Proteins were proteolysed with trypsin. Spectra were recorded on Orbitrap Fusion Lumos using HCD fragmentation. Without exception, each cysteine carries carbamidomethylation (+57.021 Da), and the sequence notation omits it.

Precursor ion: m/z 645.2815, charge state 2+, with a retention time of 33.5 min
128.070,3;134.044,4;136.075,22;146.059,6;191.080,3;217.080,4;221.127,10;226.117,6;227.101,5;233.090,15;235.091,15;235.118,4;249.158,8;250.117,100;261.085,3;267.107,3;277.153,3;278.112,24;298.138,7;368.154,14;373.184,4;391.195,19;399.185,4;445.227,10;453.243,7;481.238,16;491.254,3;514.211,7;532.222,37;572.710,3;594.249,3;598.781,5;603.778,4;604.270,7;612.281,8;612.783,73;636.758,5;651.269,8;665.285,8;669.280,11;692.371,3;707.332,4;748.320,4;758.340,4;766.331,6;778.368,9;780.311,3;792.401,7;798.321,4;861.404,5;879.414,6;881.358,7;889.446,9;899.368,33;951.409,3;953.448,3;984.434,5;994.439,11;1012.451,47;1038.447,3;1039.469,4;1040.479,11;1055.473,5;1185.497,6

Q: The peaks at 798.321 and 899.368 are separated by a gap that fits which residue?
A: The two peaks differ by 101.047; this matches threonine (T), residue mass 101.048.

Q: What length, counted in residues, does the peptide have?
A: The peptide has 11 residues.

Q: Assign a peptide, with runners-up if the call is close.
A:
1. NYLTEHPEATD [almost certain]

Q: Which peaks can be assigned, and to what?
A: 250.117 [a2], 1012.451 [y9], 532.222 [y5], 899.368 [y8], 278.112 [b2], 136.075 [Imm-Y], 391.195 [b3], 481.238 [LTEH internal], 235.091 [y2], 368.154 [TEH internal], 669.280 [y6], 994.439 [y9-H2O], 651.269 [y6-H2O], 249.158 [YL-CO internal], 298.138 [PEA internal], 881.358 [y8-H2O], 514.211 [y5-H2O], 1055.473 [b9], 984.434 [b8], 227.101 [PE internal], 758.340 [b6], 134.044 [y1], 399.185 [PEAT internal], 798.321 [y7], 235.118 [HP internal], 373.184 [b3-H2O], 217.080 [y2-H2O], 261.085 [b2-NH3], 1038.447 [b9-NH3], 267.107 [EH internal], 780.311 [y7-H2O], 277.153 [YL internal]

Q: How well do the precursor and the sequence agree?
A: theoretical_mz=645.2859; error=-6.8 ppm.

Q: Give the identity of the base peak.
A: The ion a2 gives the peak at m/z 250.117; it corresponds to the first 2 residues (NY), charge 1+, minus CO.

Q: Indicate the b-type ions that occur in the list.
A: b2, b3, b6, b8 and b9.

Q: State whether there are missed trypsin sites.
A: There are none.